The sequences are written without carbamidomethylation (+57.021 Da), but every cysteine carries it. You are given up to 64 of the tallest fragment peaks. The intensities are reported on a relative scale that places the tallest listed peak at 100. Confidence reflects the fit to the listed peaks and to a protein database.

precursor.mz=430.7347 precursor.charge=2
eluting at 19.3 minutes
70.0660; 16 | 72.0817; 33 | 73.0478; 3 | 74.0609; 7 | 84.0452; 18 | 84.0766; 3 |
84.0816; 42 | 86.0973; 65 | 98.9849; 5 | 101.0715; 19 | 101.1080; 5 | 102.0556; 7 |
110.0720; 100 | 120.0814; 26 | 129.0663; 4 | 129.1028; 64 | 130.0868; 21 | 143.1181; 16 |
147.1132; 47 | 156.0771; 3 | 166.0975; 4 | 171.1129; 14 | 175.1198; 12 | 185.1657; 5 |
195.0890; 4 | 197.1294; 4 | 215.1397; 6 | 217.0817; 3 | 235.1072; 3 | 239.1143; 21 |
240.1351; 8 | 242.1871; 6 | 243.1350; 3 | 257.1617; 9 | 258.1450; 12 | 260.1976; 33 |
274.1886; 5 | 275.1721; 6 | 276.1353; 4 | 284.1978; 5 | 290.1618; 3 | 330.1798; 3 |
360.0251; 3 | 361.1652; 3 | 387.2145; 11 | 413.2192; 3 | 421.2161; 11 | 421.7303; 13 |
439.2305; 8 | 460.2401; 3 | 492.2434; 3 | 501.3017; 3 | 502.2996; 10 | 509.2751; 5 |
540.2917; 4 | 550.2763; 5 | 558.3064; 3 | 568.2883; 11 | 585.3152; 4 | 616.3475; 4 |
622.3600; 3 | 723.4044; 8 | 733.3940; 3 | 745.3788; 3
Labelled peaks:
74.0609: immonium T
84.0452: immonium Q-NH3
84.0816: immonium K-NH3
86.0973: immonium L/I
101.0715: immonium Q
101.1080: immonium K
110.0720: immonium H
120.0814: immonium F
129.1028: y1-H2O
130.0868: y1-NH3
147.1132: y1
197.1294: int(TL-H2O)
215.1397: int(TL)
235.1072: int(SF)
239.1143: b2
257.1617: y2-H2O
258.1450: y2-NH3
275.1721: y2
276.1353: int(FQ)
421.2161: b4-H2O
421.7303: precursor-H2O++
439.2305: b4
492.2434: y4-NH3
509.2751: y4
568.2883: b5-H2O
622.3600: y5
723.4044: y6
Putative IDs: {"HTLSFQK": 0.99}
Mods: none
Molecular formula: C39H61N11O11
Calculated monoisotopic mass: 859.4552 Da
Precursor error: -0.4 ppm
Share of listed intensity explained: 68%
Bonds covered: 6 of 6
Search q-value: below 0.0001
Source protein: Succinate dehydrogenase [ubiquinone] flavoprotein subunit, mitochondrial (FUG_LOCUS421404, A0A4U9F4S2)
Residues: 611-617
Measured neutral mass: 859.455 Da

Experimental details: Species sampled: Fusarium graminearum. Proteins were subjected to digestion with trypsin. Measurements were performed with Q Exactive as the instrument.